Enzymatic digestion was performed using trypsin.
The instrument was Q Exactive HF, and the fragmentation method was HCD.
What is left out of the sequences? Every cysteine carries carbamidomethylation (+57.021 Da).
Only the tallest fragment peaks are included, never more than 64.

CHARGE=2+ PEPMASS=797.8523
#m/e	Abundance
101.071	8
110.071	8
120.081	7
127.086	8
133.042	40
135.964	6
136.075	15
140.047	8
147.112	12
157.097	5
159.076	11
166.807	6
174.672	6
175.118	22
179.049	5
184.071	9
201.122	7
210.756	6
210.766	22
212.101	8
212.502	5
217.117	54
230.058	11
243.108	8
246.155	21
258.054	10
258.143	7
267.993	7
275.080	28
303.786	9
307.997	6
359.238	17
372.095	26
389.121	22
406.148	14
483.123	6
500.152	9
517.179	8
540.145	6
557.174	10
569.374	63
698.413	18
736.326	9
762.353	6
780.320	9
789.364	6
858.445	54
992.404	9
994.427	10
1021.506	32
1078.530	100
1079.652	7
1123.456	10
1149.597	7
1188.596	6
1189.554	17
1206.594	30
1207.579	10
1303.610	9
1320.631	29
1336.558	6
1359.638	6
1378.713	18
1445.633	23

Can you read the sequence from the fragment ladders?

Precursor at m/z 797.8523 and 2+, hence neutral mass 1593.690 Da.

y series, read from the C-terminus, beginning at water plus a proton (19.018):
y1 175.118: +156.100 = R
y2 246.155: +71.037 = A
y3 359.238: +113.083 = L/I
y5 569.374: +210.136 = a gap that may be L/I + P (this step gives no order)
y6 698.413: +129.039 = E
y7 858.445: +160.032 = C(+57.02)
y8 1021.506: +163.061 = Y
y9 1078.530: +57.024 = G
y10 1206.594: +128.064 = Q
y11 1320.631: +114.037 = N
Whole peptide (MH+) minus the last y ion: 274.07 = a gap that may be C(+57.02) + N (this step gives no order)

b series, read from the N-terminus, beginning at a proton (1.007):
b2 275.080: +274.073 = a gap that may be C(+57.02) + N (this step gives no order)
b3 389.121: +114.041 = N
b4 517.179: +128.058 = Q

From these steps alone: <274.073>NQGYCE<210.136>LAR. Read L as L or I.

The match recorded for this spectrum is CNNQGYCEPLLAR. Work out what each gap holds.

- C(cam)N: calculated 274.074, observed 274.073
- PL: calculated 210.137, observed 210.136
Calculated mass 1593.703 Da; observed 1593.690 Da.

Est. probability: 90%
Labelled peaks:
immonium Q	101.071
a1	133.042
immonium Y	136.075
y1	175.118
internal NQ	243.108
y2	246.155
b2-17	258.054
b2	275.080
y3	359.238
b3-17	372.095
b3	389.121
b4-17	500.152
b4	517.179
b5-17	557.174
y5	569.374
y6	698.413
y7	858.445
y8	1021.506
y9	1078.530
y10-17	1189.554
y10	1206.594
y11-17	1303.610
y11	1320.631